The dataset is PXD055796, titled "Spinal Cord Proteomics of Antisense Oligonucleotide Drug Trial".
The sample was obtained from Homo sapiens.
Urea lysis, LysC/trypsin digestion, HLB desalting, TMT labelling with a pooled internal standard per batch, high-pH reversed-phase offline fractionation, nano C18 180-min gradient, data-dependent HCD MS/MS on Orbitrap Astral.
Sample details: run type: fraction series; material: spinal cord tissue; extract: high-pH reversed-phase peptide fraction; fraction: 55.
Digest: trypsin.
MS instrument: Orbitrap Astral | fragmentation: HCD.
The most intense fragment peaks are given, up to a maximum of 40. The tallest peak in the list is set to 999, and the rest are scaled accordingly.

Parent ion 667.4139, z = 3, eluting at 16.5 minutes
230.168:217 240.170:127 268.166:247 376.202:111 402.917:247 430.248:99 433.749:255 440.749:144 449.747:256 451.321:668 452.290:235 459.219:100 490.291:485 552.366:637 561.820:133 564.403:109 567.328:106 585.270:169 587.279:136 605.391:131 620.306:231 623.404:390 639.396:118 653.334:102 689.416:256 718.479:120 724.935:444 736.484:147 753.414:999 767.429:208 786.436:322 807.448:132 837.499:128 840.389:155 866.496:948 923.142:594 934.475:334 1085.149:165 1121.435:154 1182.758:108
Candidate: [+304.2071]-FSDVILATILATK[+304.2071] (prob. 99%)
Mods: a TMTpro tag on the N-terminus and a TMTpro tag on K13 | Elemental formula: C81[13C]14H160N16[15N]4O25 | Intensity explained: 40% | Protein match: GATOR1 complex protein NPRL3 (NPRL3, Q12980) | Location: 64-76 | Protein's organism: Homo sapiens | Observed mass: 1999.220 Da | Order not shown by the fragments: S2-V4, L6-I9
Matched peaks: 753.414 -> b4; 866.496 -> b5; 451.321 -> y1; 552.366 -> y2; 623.404 -> y3; 452.290 -> b1; 736.484 -> y4; 605.391 -> y3-18; 718.479 -> y4-18